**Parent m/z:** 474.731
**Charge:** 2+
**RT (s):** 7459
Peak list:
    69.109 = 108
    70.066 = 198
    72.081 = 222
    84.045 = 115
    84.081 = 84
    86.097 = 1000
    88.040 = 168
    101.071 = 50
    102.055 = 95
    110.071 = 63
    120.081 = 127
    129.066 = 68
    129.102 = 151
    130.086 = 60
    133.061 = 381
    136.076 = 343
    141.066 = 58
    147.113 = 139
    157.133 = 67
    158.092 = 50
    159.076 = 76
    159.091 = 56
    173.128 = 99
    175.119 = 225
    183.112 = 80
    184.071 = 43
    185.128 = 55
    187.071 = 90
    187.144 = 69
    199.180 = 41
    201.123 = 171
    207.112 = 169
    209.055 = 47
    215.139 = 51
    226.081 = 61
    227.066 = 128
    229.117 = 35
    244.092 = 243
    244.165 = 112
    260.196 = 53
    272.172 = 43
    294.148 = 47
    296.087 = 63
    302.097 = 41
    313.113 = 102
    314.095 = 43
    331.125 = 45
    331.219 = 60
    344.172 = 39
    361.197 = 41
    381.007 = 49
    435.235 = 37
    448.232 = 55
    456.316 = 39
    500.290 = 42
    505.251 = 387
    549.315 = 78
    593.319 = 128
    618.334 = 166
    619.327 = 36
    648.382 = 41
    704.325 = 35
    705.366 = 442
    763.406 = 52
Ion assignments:
175.12,y1 +R
361.20,y2 +W
448.23,y3 +S
505.25,y4 +G
618.33,y5 +L
705.37,y6 +S
244.09,b2 +DQ
331.13,b3 +S
158.09,y1-NH3
344.17,y2-NH3
226.08,b2-H2O
227.07,b2-NH3
313.11,b3-H2O
314.10,b3-NH3
88.04,a1
173.13,int. SL-CO
183.11,int. SL-H2O
201.12,int. SL
84.05,Imm-Q-NH3
86.10,Imm-L/I
101.07,Imm-Q
159.09,Imm-W
Proposed peptides:
1. DQSLGSWR	very high
Mods: none; Theoretical neutral mass: 947.4461 Da; Explained intensity: 50%; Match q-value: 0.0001; From protein: Lamin-B2 (lmnb2, B3DFN3); Position in protein: 461-468; Species: Danio rerio; Neutral mass: 947.447 Da; Residues whose order the peaks leave open: D1-Q2

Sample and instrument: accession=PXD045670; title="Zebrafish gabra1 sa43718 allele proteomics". Sample: Danio rerio. Proteolysis: trypsin. Data were collected on Q Exactive.